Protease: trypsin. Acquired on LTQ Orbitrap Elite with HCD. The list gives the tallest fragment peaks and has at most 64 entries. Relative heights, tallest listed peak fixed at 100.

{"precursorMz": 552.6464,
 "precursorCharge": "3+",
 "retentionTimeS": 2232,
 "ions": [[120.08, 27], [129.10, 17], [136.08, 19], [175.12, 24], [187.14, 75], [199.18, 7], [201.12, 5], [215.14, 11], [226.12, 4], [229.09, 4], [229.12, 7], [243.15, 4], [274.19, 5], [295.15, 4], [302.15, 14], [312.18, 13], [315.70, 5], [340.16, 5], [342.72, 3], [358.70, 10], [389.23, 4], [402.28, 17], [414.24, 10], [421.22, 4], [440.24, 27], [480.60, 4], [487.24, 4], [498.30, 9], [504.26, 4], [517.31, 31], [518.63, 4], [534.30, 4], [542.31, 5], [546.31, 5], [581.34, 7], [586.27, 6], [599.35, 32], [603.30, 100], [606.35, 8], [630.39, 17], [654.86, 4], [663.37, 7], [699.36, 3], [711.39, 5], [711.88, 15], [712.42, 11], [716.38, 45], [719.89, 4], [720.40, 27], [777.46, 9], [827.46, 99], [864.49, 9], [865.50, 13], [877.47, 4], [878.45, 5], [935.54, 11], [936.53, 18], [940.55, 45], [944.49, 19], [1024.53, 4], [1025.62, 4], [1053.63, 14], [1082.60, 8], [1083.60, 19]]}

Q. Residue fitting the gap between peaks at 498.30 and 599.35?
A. The peaks are 101.05 apart, matching threonine (T) with residue mass 101.05.

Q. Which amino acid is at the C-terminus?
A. It is arginine (R).

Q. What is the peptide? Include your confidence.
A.
1. LRVETIDLLYQHR, probability 0.99

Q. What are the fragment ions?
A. Imm-Y 136.08, y1 175.12, int(TI-28) 187.14, int(VE-28) 201.12, int(TI) 215.14, int(VE) 229.12, y2-17 295.15, y4^2 302.15, y2 312.18, y5^2 358.70, b7^2 414.24, y3 440.24, b4 498.30, b5-18 581.34, y4-17 586.27, b5 599.35, y4 603.30, y5-17 699.36, y5 716.38, b7 827.46, b8 940.55, y7 944.49, b9 1053.63